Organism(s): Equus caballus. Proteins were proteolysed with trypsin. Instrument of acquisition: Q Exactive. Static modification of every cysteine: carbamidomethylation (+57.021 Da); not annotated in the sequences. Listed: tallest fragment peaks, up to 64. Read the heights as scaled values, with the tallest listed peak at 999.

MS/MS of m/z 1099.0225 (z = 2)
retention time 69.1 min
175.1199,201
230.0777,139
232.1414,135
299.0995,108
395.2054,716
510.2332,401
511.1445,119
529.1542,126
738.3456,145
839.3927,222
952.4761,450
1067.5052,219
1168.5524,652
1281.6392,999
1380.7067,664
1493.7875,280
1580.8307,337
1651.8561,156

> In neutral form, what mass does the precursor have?
(m/z − 1.00728) × 2 = 2196.030 Da.

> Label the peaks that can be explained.
175.1199 y1 | 232.1414 y2 | 395.2054 y3 | 510.2332 y4 | 738.3456 y6 | 839.3927 y7 | 952.4761 y8 | 1067.5052 y9 | 1168.5524 y10 | 1281.6392 y11 | 1380.7067 y12 | 1493.7875 y13 | 1580.8307 y14 | 1651.8561 y15 | 299.0995 b4-H2O | 529.1542 b6-NH3 | 230.0777 internal-DN

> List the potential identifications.
GGSDNDASLVITDLTLDDYGR
Chance of being right: 99%

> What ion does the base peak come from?
The peak at m/z 1281.6392 is assigned to y11, which represents the last 11 residues (ITDLTLDDYGR), charge 1+.

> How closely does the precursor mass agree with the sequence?
The calculated m/z equals 1099.0164; accordingly, the error equals +5.6 ppm.

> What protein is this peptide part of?
Hyaluronan and proteoglycan link protein 1 (HAPLN1, Q28381), residues 116 to 136.